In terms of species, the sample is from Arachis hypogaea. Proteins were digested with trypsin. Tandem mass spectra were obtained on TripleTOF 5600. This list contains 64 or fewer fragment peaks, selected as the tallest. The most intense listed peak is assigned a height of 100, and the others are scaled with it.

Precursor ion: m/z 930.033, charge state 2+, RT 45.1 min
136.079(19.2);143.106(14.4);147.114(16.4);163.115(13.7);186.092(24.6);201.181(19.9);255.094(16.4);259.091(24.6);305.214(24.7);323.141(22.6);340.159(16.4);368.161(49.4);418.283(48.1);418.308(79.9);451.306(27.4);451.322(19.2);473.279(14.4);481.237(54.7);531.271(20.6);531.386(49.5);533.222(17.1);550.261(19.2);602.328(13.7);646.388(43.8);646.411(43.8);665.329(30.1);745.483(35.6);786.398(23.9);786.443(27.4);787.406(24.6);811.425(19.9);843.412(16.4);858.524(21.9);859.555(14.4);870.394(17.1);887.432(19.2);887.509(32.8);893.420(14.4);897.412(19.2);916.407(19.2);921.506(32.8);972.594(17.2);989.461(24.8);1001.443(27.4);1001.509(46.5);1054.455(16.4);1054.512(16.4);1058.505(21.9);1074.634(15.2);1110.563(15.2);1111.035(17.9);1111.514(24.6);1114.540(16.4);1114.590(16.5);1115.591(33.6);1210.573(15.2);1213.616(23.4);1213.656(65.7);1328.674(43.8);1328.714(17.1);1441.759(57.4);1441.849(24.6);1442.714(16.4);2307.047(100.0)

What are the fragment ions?
473.279 y4, 602.328 y5 +E, 786.398 y7 +PS, 1001.509 y9 +NT, 1114.590 y10 +L, 1213.656 y11 +V, 1328.674 y12 +D, 1441.759 y13 +L, 531.386 b2 +[iTRAQ8plex]-LL, 646.411 b3 +D, 745.483 b4 +V, 972.594 b6 +LN, 921.506 precursor-17^2, 305.214 whole tag

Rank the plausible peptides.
{"[iTRAQ8plex]-LLDVLNTPSEAVQR": 0.99}

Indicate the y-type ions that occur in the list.
y4, y5, y7, y9, y10, y11, y12 and y13.

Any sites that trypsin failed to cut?
Count: 0.